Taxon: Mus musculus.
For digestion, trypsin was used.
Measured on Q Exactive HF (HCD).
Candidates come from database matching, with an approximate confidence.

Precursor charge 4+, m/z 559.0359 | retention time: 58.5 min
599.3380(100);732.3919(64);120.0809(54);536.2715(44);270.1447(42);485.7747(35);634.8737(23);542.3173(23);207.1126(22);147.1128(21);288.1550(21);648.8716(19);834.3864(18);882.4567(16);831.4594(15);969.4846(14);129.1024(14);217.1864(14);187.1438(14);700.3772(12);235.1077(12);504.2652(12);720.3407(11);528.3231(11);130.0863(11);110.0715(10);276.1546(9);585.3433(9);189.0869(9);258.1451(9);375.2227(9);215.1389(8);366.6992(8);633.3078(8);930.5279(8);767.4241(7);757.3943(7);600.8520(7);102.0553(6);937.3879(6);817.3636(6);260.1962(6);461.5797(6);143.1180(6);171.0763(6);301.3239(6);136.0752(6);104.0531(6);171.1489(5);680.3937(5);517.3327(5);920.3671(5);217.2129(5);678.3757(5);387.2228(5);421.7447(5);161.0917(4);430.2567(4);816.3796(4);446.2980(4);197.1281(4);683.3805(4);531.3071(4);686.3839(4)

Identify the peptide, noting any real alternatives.
SDRLRTIQLNVCNSEEVEK (0.99)

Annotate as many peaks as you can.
[(102.0553, "E immonium"), (129.1024, "y1-H2O"), (130.0863, "y1-NH3"), (147.1128, "y1"), (258.1451, "y2-H2O"), (276.1546, "y2"), (375.2227, "y3"), (421.7447, "b7++"), (485.7747, "b8++"), (504.2652, "y4"), (542.3173, "b9++"), (599.3380, "b10++"), (633.3078, "y5"), (648.8716, "b11++"), (700.3772, "b12++"), (720.3407, "y6"), (757.3943, "b13++"), (816.3796, "y7-H2O"), (817.3636, "y7-NH3"), (834.3864, "y7"), (920.3671, "y8-NH3"), (937.3879, "y8")]
Likely interfering peptide: STVVPVPYEK (2+), giving b2 189.0869, b3 288.1550, b4 387.2228, y4 536.2715, b7 680.3937, y6 732.3919, y7 831.4594, y8 930.5279